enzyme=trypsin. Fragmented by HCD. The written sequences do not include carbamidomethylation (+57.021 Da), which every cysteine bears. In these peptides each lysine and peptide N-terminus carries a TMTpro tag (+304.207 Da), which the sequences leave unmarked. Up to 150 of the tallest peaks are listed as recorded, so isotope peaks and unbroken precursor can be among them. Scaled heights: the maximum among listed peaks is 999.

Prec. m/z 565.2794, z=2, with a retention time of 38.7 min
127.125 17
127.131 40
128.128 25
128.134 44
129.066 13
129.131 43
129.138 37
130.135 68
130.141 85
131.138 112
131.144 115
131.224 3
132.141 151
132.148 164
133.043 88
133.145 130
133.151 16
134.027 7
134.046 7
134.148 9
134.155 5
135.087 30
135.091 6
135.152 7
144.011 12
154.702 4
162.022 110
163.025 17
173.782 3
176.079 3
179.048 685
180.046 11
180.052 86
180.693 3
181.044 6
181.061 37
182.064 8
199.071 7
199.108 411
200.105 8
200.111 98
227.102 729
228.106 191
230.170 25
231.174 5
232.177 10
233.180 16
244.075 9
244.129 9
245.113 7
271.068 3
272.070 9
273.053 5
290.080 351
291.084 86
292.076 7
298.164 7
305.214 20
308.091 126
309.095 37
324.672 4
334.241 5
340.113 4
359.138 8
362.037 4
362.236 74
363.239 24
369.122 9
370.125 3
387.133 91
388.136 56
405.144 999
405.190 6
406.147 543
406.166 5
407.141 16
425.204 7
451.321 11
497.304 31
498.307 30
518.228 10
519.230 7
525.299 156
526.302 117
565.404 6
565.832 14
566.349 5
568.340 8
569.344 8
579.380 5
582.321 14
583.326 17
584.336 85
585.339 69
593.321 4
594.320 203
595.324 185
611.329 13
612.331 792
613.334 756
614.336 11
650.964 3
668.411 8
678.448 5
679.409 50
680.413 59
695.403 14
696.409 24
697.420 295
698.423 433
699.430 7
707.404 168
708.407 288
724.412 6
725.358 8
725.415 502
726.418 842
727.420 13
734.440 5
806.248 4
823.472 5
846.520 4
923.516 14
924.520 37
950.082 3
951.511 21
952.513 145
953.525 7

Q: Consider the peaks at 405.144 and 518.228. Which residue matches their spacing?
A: gap=113.084; residue=leucine or isoleucine (L/I); residue mass=113.084

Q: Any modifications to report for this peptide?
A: Negative.

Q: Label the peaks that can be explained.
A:
- y_1, 179.048
- y_2, 308.091
- y_3, 405.144
- y_4, 518.228
- b_1, 362.236
- b_2, 525.299
- b_3, 612.331
- b_4, 725.415
- b_6, 951.511
- y_2-H2O, 290.080
- y_3-H2O, 387.133
- b_3-H2O, 594.320
- b_4-H2O, 707.404
- a_1, 334.241
- a_2, 497.304
- a_3, 584.336
- a_4, 697.420
- a_6, 923.516
- int PE-CO, 199.108
- int PE, 227.102
- imm. C(cam), 133.043
- tag ion, 305.214
- reporter ion, 127.125
- reporter ion, 127.131
- reporter ion, 128.128
- reporter ion, 128.134
- reporter ion, 129.131
- reporter ion, 129.138
- reporter ion, 130.135
- reporter ion, 130.141
- reporter ion, 131.138
- reporter ion, 131.144
- reporter ion, 132.141
- reporter ion, 132.148
- reporter ion, 133.145
- reporter ion, 133.151
- reporter ion, 134.148
- reporter ion, 134.155
- reporter ion, 135.152
- y_1 13C, 180.052
- int PE-CO 13C, 200.111
- int PE 13C, 228.106
- y_2-H2O 13C, 291.084
- y_2 13C, 309.095
- b_1 13C, 363.239
- y_3 13C, 406.147
- y_4 13C, 519.230

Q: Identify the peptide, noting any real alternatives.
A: GYSIPEC
Confidence: almost certain

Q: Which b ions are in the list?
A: b1, b2, b3, b4 and b6.

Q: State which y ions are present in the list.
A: y1, y2, y3 and y4.

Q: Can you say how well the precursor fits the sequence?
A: The error is -0.3 ppm, given a calculated m/z of 565.2796.

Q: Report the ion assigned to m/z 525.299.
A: The signal at m/z 525.299 corresponds to b_2, namely the first 2 residues (GY), charge 1+.